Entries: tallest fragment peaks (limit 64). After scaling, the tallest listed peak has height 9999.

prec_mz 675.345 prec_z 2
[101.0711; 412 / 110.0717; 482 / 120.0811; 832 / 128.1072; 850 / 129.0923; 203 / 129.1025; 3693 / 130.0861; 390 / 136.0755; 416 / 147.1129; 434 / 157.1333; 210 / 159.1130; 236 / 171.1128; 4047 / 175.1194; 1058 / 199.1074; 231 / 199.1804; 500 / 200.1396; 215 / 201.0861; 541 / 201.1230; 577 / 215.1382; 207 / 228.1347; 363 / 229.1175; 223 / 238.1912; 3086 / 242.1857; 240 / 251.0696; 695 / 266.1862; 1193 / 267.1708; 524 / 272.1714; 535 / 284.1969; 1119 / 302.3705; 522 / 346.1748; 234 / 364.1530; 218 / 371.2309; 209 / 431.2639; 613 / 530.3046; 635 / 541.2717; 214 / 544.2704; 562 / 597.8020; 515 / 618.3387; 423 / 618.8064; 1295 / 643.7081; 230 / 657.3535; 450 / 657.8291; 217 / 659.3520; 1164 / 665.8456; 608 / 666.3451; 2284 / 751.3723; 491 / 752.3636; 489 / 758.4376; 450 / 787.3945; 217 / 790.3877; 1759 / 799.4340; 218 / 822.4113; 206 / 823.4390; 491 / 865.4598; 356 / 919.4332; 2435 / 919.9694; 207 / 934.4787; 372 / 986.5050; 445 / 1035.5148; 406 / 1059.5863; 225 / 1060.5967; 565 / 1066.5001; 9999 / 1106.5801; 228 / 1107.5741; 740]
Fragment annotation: y1 +R at 175.1194; y4 +QNL at 530.3046; y5 +E at 659.3520; y6 +M at 790.3877; y7 +E at 919.4332; y8 +F at 1066.5001; y9++ +K at 597.8020; b2 +[Acetyl]-IK at 284.1969; b3 +F at 431.2639; b5++ +EM at 346.1748; b2-H2O at 266.1862; b2-NH3 at 267.1708; a1 at 128.1072; parent-H2O++ at 666.3451; internal NL-CO at 200.1396; internal NL at 228.1347; imm(Q) at 101.0711; imm(F) at 120.0811
Proposed peptide: [Acetyl]-IKFEMEQNLR
Conf.: high
Theoretical neutral mass: 1348.6809 Da
Source protein: Keratin, type I cytoskeletal 9 (KRT9, P35527)
Location: 241-250
Taxon: Homo sapiens
Neutral mass: 1348.675 Da
Order taken from the database: Q7-L9

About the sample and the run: Sample source (organism): Homo sapiens. Experimental condition: material: cultured breast cancer cells. The protease here was trypsin. Peptides were fragmented with HCD.